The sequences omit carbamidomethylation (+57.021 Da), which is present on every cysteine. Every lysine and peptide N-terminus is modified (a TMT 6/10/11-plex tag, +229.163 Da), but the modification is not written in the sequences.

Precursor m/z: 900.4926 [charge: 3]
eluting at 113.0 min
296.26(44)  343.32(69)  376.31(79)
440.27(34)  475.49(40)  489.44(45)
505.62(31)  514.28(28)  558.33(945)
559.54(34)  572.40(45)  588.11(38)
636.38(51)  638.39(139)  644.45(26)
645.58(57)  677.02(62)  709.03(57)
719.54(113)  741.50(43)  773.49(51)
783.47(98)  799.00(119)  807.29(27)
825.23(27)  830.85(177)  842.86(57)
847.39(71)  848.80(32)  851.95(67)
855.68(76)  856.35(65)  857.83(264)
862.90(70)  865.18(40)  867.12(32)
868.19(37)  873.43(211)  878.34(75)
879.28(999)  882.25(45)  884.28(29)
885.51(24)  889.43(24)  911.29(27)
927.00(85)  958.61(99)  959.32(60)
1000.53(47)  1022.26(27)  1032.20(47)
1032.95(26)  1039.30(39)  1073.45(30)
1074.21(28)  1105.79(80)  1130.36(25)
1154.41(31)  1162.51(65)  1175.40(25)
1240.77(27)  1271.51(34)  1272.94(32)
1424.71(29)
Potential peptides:
1. M[Oxidation]KIPETLEEDQQFM[Oxidation]LK [0.99]
Modifications: oxidation on M1 and oxidation on M14 | Calculated monoisotopic mass: 2698.4530 Da | Share of listed intensity explained: 13% | Bond coverage: 8 of 15 | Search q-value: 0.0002 | Precursor neutral mass: 2698.456 Da
What each peak is: 376.31 = y1 +K; 489.44 = y2 +L; 636.38 = y3 +M[Oxidation]; 783.47 = y4 +F; 927.00 = y13 2+; 709.03 = b8 2+; 773.49 = b9 2+ +E; 830.85 = b10 2+ +D; 1105.79 = b14 2+

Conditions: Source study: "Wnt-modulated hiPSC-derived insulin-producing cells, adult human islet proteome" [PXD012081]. Taxonomy: Homo sapiens. Cells and islets lysed, FASP digestion, TMT 11-plex labelling, offline basic pH reversed-phase fractionation into 12 fractions; nanoLC (Accucore C18, 2.5 h gradient) on Orbitrap Fusion with multi-notch SPS-MS3 quantification. Recorded for this sample: run type: fraction series; material: hiPSC-derived pancreatic endocrine cells and adult pancreatic islets (mixed in TMT pool); extract: basic pH reversed-phase peptide fraction. Enzyme: trypsin. Measured on Orbitrap Fusion (CID). Expect fragment mass errors of up to 0.5 m/z.